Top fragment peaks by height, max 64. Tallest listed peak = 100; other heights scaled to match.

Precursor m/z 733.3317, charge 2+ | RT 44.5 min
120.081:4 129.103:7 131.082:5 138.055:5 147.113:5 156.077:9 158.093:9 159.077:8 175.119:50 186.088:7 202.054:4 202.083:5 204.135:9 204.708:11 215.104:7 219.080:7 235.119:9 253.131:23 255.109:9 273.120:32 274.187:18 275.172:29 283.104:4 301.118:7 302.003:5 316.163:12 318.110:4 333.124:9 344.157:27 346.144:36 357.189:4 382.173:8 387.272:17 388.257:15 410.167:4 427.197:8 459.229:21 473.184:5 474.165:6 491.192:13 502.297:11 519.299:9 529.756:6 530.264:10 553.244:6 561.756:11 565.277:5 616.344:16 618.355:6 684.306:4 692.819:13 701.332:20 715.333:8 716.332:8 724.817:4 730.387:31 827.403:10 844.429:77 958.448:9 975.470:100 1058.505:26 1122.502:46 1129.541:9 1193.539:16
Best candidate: ASNAM(ox)MNNNDLVR
Estimated confidence: very high
Intensity explained: 69% | Bond coverage: 11 of 12 | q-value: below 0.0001 | Organism: Homo sapiens
Assigned peaks: 131.082 is a2, 158.093 is y1-17, 159.077 is b2, 175.119 is y1, 186.088 is NA internal, 202.083 is SN internal, 219.080 is AM(ox) internal, 255.109 is b3-18, 273.120 is b3, 274.187 is y2, 316.163 is a4, 333.124 is NAM(ox) internal, 344.157 is b4, 387.272 is y3, 427.197 is b5-64, 473.184 is b5-18, 474.165 is b5-17, 491.192 is b5, 502.297 is y4, 529.756 is y9-64^2, 553.244 is y9-17^2, 561.756 is y9^2, 616.344 is y5, 701.332 is precursor-64^2, 724.817 is precursor-17^2, 730.387 is y6, 827.403 is y7-17, 844.429 is y7, 958.448 is y8-17, 975.470 is y8, 1058.505 is y9-64, 1122.502 is y9, 1129.541 is y10-64, 1193.539 is y10

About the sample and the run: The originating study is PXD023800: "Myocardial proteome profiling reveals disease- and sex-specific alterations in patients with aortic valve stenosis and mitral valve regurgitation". The sample comes from Homo sapiens. Sample conditions: run type: pooled QC; method: Q Exactive HF-X, label-free data-dependent acquisition, unfractionated. Protein digestion was performed with trypsin. Precursors were fragmented using HCD.